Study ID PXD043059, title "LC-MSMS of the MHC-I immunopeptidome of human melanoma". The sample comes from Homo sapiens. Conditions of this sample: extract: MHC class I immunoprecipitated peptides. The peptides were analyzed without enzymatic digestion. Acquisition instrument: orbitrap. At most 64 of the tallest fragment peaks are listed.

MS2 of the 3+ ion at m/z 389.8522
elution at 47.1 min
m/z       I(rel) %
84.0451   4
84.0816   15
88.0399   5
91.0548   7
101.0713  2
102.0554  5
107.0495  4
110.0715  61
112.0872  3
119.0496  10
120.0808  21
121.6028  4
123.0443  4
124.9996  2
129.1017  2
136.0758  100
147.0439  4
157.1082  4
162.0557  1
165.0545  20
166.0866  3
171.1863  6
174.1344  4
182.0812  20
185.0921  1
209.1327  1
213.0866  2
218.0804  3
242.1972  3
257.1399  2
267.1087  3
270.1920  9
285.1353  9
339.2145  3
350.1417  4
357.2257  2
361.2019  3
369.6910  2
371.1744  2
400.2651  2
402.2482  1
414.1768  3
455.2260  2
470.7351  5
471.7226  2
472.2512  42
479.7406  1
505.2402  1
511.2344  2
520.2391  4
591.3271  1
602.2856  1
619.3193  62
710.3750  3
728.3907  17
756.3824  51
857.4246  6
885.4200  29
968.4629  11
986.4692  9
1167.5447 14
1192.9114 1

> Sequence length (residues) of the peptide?
A total of 9 residues.

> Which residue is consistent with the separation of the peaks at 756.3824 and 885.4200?
That is a gap of 129.0376, so it matches glutamate (E) (residue mass 129.0426).

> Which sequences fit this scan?
RISDFHETY
ID confidence: 0.99
Competing matches: none found

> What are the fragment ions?
182.0812 → y1
270.1920 → b2
357.2257 → b3
472.2512 → b4
619.3193 → b5
756.3824 → b6
885.4200 → b7
986.4692 → b8
339.2145 → b3-H2O
455.2260 → b4-NH3
369.6910 → b6-H2O^2
968.4629 → b8-H2O
242.1972 → a2
591.3271 → a5
857.4246 → a7
1167.5447 → parent
257.1399 → int. FH-CO
267.1087 → int. HE
285.1353 → int. FH
414.1768 → int. FHE
84.0451 → imm E-H2O
88.0399 → imm D
102.0554 → imm E
110.0715 → imm H
112.0872 → imm R-NH3
120.0808 → imm F
136.0758 → imm Y

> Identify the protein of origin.
BCL-6 corepressor (BCOR, Q6W2J9), residues 861 to 869.

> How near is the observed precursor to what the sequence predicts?
That is an error of -0.7 ppm, since the calculated m/z is 389.8525.

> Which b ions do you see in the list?
b2, b3, b4, b5, b6, b7 and b8.